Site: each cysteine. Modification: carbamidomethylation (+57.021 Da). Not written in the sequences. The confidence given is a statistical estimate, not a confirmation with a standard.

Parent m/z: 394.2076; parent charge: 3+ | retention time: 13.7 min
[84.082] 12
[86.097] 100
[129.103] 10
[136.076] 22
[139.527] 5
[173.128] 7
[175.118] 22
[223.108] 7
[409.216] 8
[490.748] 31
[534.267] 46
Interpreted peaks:
175.118	y1
409.216	y8^2
490.748	y9^2
534.267	y10^2
173.128	a2
86.097	Imm-L/I
136.076	Imm-Y
First choice: ISYGGRGDISR
Confidence: 0.90
Mods: none
Elemental formula: C49H81N17O17
Mass error: +1.1 ppm
Explained intensity: 87%
Organism: Caulobacter vibrioides
Measured neutral mass: 1179.601 Da
Order not fixed by the main ion series: G4-S10

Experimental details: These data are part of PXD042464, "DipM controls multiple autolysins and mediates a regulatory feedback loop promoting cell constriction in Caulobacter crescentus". Derived from Caulobacter vibrioides. Sample conditions: strain: NA1000 derivative; material: cells; extract: anti-FLAG co-immunoprecipitation after formaldehyde crosslinking. Digestion of the proteins employed trypsin. Acquisition details: instrument Q Exactive Plus, fragmentation HCD.